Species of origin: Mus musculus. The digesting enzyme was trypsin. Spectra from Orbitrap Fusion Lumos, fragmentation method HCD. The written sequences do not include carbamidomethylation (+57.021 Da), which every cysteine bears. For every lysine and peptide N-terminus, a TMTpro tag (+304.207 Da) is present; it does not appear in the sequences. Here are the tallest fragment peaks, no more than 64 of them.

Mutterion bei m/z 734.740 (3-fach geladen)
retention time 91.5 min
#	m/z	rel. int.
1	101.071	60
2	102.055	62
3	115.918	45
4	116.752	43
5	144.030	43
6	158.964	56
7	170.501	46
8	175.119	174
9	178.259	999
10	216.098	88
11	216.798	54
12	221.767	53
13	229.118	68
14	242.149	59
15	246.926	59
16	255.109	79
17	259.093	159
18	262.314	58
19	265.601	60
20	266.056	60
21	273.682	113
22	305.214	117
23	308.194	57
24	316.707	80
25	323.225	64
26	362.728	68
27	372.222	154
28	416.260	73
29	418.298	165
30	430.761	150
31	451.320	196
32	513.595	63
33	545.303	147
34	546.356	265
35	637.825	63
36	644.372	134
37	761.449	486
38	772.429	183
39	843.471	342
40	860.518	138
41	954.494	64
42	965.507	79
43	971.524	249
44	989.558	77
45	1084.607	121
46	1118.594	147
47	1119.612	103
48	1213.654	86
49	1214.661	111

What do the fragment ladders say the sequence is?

The precursor sits at m/z 734.740 with charge 3+, so the neutral mass is 2201.198 Da.

We read the y series from the C-terminus, starting from water plus a proton (19.018):
y1 175.119: +156.101 = R
y3 416.260: +241.141 = maybe L/I + Q; order not shown
y4 545.303: +129.043 = E
y5 644.372: +99.069 = V
y6 772.429: +128.057 = Q
y7 843.471: +71.042 = A
y8 971.524: +128.053 = Q
y9 1084.607: +113.083 = L/I
y10 1213.654: +129.047 = E
Last y ion to MH+: 988.55 = a gap (residues unknown)

b ladder, read from the N-terminal end, beginning with a proton (1.007):
b1 418.298: +417.291 = L/I with the terminal +304.21
b2 546.356: +128.058 = Q
b4 761.449: +215.093 = maybe N + T, or Q + S; order not shown
b5 860.518: +99.069 = V
b6 989.558: +129.040 = E
b7 1118.594: +129.036 = E

Combined: LQ(215.093 Da)VEELQAQVE(241.141 Da)R. These steps give only the mass of each gap. Any L could be I.

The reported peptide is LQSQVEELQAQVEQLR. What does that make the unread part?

215.093: SQ, 215.091 by calculation
241.141: QL, 241.143 by calculation
Calculated mass 2201.198 Da; observed 2201.198 Da.

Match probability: 99%
Peak identities:
761.45,b4
843.47,y7
546.36,b2
971.52,y8
772.43,y6
175.12,y1
418.30,b1
259.09,int(EE)
545.30,y4
1118.59,b7
860.52,b5
644.37,y5
1084.61,y9
305.21,tag ion
1214.66,b8-NH3
216.10,int(QS)
1213.65,y10
989.56,b6
416.26,y3
229.12,int(VE)
954.49,y8-NH3
102.06,immonium E
101.07,immonium Q
242.15,int(LQ)